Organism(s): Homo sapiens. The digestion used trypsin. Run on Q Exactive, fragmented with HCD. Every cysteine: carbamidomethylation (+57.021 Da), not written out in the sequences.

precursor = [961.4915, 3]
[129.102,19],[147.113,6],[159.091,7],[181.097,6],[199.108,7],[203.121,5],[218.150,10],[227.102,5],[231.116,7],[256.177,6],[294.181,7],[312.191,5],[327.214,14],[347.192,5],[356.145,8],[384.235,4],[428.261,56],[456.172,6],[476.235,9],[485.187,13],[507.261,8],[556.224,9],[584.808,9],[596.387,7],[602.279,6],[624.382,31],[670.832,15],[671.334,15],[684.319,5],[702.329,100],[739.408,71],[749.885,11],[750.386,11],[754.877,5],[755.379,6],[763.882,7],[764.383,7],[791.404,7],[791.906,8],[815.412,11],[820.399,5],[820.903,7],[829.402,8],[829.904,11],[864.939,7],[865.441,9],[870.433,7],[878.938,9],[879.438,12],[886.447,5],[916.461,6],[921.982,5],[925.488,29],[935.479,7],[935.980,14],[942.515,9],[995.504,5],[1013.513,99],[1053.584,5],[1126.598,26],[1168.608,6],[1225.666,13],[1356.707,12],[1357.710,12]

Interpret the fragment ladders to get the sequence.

Since the precursor at m/z 961.4915 has charge 3+, its neutral mass is 2881.453 Da.

y ladder, read from the C-terminal end, beginning with water plus a proton (19.018):
y1 147.113: +128.095 = K
y2 218.150: +71.037 = A
y3 347.192: +129.042 = E
y4 476.235: +129.043 = E
y6 702.329: +226.094 = a gap, perhaps E + P
y7 815.412: +113.083 = L/I
y8 916.461: +101.049 = T
y9 1013.513: +97.052 = P
y10 1126.598: +113.085 = L/I
y11 1225.666: +99.068 = V
y12 1356.707: +131.041 = M
The whole peptide (MH+) lies 1525.75 above the last y ion, matching an unresolved gap

b ladder from the N-terminus, baseline proton = 1.007:
b2 256.177: +255.170 = a gap, perhaps R + V
b3 327.214: +71.037 = A
b4 428.261: +101.047 = T
b6 624.382: +196.121 = a gap, perhaps P + V
b7 739.408: +115.026 = D
b8 925.488: +186.080 = W
b9 1053.584: +128.096 = K
b10 1168.608: +115.024 = D

From b 1168.608, y 1356.707 and the neutral mass: 358.15 = an unresolved gap

These singly charged ions give only part of the sequence: <255.170>AT<196.121>DWKD<358.15>MVLPTL<226.094>EEAK. I and L are not distinguished.

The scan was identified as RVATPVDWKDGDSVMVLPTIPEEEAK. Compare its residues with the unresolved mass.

The gap of 255.170 is RV, calculated 255.170.
The gap of 196.121 is PV, calculated 196.121.
The gap of 358.15 is GDSV, calculated 358.149.
The gap of 226.094 is PE, calculated 226.095.
Total: 2881.453 Da calculated, 2881.453 Da from the precursor.

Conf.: confident, 99%
Assignments: 702.329 [y6] | 1013.513 [y9] | 739.408 [b7] | 428.261 [b4] | 624.382 [b6] | 925.488 [b8] | 1126.598 [y10] | 129.102 [y1-H2O] | 671.334 [b12²⁺ M+1] | 670.832 [b12²⁺] | 935.980 [b17²⁺ M+1] | 327.214 [b3] | 485.187 [internal PEEE] | 1225.666 [y11] | 1357.710 [y12 M+1] | 879.438 [b16²⁺ M+1] | 1356.707 [y12] | 829.904 [b15²⁺ M+1] | 815.412 [y7] | 218.150 [y2] | 584.808 [b10²⁺] | 476.235 [y4] | 556.224 [internal PEEEA] | 878.938 [b16²⁺] | 356.145 [internal PEE] | 829.402 [b15²⁺] | 507.261 [y9²⁺] | 294.181 [internal LPT-H2O] | 764.383 [b14²⁺ M+1] | 820.903 [b15-H2O²⁺ M+1] | 231.116 [internal VM] | 159.091 [Imm-W] | 935.479 [b17²⁺] | 763.882 [b14²⁺] | 596.387 [a6] | 199.108 [internal TP] | 755.379 [b14-H2O²⁺ M+1] | 256.177 [b2] | 1168.608 [b10] | 916.461 [y8] | 147.113 [y1] | 181.097 [internal TP-H2O] | 203.121 [internal VM-CO] | 1053.584 [b9] | 227.102 [internal PE] | 312.191 [internal LPT] | 820.399 [b15-H2O²⁺] | 995.504 [y9-H2O] | 684.319 [y6-H2O] | 754.877 [b14-H2O²⁺] | 347.192 [y3]